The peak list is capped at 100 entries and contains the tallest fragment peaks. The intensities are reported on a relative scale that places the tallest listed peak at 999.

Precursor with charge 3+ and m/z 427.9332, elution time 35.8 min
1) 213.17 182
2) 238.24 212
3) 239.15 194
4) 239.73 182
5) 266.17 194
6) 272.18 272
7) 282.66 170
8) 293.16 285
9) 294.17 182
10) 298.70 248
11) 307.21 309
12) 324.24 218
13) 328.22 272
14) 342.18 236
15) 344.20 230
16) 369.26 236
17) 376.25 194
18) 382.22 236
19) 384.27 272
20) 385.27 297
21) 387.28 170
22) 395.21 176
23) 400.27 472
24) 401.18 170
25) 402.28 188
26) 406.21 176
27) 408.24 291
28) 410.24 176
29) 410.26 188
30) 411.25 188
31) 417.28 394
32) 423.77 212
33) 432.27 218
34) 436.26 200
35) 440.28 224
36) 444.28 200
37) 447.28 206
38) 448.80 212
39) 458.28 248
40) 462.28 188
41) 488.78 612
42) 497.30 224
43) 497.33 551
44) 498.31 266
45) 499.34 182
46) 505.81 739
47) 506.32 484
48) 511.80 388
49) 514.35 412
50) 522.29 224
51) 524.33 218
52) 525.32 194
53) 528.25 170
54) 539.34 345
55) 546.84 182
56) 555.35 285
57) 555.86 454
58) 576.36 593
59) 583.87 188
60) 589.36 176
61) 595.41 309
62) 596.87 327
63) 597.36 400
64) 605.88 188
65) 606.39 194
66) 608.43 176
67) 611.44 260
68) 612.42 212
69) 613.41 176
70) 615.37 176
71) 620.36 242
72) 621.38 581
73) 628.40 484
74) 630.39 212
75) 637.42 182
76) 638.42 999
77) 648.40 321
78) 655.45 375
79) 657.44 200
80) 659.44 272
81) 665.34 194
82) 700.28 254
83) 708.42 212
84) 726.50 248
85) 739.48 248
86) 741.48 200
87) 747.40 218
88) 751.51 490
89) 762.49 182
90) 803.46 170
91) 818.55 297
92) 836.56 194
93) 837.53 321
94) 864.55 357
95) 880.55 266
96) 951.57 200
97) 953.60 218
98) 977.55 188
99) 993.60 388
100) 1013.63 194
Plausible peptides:
#1 ATVNQLVRKPR: very high, 99%
Modifications: none
Precursor mass error: +7.8 ppm
Matched intensity: 28%
Bonds covered: 6 of 10
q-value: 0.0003
Precursor neutral mass: 1280.778 Da
Order not shown by the fragments: V3-N4, Q5-L6, V7-R8, P10-R11
Annotated peaks: 272.18 is y2; 400.27 is y3; 655.45 is y5; 328.22 is y5 2+; 448.80 is y7 2+; 555.35 is y9 2+; 605.88 is y10 2+; 505.81 is b9 2+; 539.34 is y4-NH3; 638.42 is y5-NH3; 751.51 is y6-NH3; 376.25 is y6-NH3 2+; 440.28 is y7-NH3 2+; 546.84 is y9-NH3 2+; 596.87 is y10-H2O 2+; 597.36 is y10-NH3 2+; 708.42 is b7-H2O; 993.60 is b9-NH3; 497.30 is b9-NH3 2+; 342.18 is VNQ internal; 497.33 is QLVR internal; 606.39 is y10 2+ isotope

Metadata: The peptides come from proteins digested with trypsin.